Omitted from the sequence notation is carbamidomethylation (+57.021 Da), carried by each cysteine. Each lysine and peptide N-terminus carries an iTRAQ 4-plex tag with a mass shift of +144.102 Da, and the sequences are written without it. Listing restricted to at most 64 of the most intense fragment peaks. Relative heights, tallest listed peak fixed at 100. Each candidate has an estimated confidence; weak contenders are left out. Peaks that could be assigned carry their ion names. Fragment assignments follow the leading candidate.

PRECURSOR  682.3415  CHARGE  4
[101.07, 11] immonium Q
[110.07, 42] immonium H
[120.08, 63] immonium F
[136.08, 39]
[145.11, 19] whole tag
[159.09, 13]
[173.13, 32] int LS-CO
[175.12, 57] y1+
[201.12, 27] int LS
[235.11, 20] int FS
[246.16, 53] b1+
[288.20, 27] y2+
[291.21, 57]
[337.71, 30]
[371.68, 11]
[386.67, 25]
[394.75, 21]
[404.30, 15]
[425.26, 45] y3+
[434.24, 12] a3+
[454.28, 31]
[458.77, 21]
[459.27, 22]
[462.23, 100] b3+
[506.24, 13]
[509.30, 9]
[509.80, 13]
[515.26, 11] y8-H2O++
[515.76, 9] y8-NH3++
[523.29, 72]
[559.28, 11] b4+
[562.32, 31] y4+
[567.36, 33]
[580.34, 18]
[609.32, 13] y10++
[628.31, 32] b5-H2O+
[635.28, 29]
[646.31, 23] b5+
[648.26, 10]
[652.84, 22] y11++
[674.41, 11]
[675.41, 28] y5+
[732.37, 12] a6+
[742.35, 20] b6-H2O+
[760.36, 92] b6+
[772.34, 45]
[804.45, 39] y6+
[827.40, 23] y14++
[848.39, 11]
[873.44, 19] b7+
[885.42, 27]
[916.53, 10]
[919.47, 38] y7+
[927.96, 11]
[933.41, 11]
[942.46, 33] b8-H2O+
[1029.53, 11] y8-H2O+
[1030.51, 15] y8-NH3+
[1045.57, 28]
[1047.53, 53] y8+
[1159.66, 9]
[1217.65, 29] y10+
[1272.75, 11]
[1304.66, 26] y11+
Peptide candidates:
- TSEPSNLSISDFSGIQDELHHLR - confident
Modifications: only the fixed ones; Formula: C114[13C]3H184N33[15N]O41; Precursor error: -2.2 ppm; Matched intensity: 63%; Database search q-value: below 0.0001; Source protein: Coiled-coil domain-containing protein 136 (Ccdc136, Q3TVA9); Taxon: Mus musculus; Order taken from the database: S2-E3, S8-I9, S10-F12, G14-I15

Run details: The material is from Mus musculus. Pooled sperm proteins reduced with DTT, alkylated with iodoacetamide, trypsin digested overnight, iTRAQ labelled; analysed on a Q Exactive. Sample conditions: material: sperm; itraq mix: Cmtm4 knockout and wild type. Proteins were subjected to digestion with trypsin. Recorded on Q Exactive.